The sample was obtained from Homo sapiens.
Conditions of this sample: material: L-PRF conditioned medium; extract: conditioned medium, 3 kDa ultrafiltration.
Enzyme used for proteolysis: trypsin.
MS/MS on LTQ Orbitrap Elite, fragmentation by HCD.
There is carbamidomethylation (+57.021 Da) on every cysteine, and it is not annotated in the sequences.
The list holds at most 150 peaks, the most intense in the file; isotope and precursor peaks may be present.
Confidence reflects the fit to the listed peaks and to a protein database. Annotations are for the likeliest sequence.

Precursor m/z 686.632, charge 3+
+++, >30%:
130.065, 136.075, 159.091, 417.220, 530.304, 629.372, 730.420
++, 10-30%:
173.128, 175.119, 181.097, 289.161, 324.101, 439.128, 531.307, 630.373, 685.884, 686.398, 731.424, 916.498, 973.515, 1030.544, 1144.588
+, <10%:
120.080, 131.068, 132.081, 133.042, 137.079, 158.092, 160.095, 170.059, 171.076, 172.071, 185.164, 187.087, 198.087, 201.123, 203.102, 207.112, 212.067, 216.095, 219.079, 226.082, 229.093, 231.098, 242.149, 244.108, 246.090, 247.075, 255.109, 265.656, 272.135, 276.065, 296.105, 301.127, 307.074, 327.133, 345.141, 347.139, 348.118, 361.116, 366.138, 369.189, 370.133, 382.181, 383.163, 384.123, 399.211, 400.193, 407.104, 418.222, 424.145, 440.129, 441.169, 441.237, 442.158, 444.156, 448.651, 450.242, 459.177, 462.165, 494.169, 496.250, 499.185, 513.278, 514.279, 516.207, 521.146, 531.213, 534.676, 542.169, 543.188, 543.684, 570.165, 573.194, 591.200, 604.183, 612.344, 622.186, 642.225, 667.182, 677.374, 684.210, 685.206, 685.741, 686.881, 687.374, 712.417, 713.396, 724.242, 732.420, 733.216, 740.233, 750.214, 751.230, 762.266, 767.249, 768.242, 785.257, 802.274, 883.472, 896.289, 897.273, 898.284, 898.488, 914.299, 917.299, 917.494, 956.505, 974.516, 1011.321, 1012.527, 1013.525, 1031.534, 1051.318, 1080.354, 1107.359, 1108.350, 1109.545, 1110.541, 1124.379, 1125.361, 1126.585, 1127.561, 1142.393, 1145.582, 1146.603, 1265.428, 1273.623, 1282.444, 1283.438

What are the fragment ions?
175.119 y(1) +R, 289.161 y(2) +N, 417.220 y(3) +Q, 530.304 y(4) +I, 265.656 y(4)(2+), 629.372 y(5) +V, 730.420 y(6) +T, 916.498 y(7) +W, 973.515 y(8) +G, 1030.544 y(9) +G, 1144.588 y(10) +N, 1273.623 y(11) +E, 324.101 b(2) +YC, 439.128 b(3) +D, 570.165 b(4) +M, 684.210 b(5) +N, 785.257 b(6) +T, 914.299 b(7) +E, 1142.393 b(10) +NGG, 158.092 y(1)-NH3, 272.135 y(2)-NH3, 399.211 y(3)-H2O, 400.193 y(3)-NH3, 513.278 y(4)-NH3, 612.344 y(5)-NH3, 713.396 y(6)-NH3, 898.488 y(7)-H2O, 450.242 y(7)-NH3(2+), 1012.527 y(9)-H2O, 1127.561 y(10)-NH3, 667.182 b(5)-NH3, 767.249 b(6)-H2O, 896.289 b(7)-H2O, 897.273 b(7)-NH3, 1011.321 b(8)-NH3, 1124.379 b(10)-H2O, 1125.361 b(10)-NH3, 296.105 a(2), 172.071 internal NG, 173.128 internal TV-CO, 201.123 internal TV, 203.102 internal TE-CO, 219.079 internal DM-CO, 229.093 internal NGG, 231.098 internal TE, 242.149 internal IQ, 244.108 internal GW, 246.090 internal MN, 247.075 internal DM, 276.065 internal CD, 301.127 internal GGW, 345.141 internal NTE, 347.139 internal MNT, 361.116 internal DMN, 407.104 internal CDM, 462.165 internal DMNT, 521.146 internal CDMN, 133.042 imm. C(cam), 136.075 imm. Y, 159.091 imm. W, 137.079 imm. Y isotope, 160.095 imm. W isotope, 418.222 y(3) isotope, 440.129 b(3) isotope, 514.279 y(4)-NH3 isotope, 531.307 y(4) isotope, 630.373 y(5) isotope, 731.424 y(6) isotope, 898.284 b(7)-NH3 isotope, 917.494 y(7) isotope, 974.516 y(8) isotope, 1013.525 y(9)-H2O isotope, 1145.582 y(10) isotope

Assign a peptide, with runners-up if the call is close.
YCDMNTENGGWTVIQNR
Probability correct: 0.99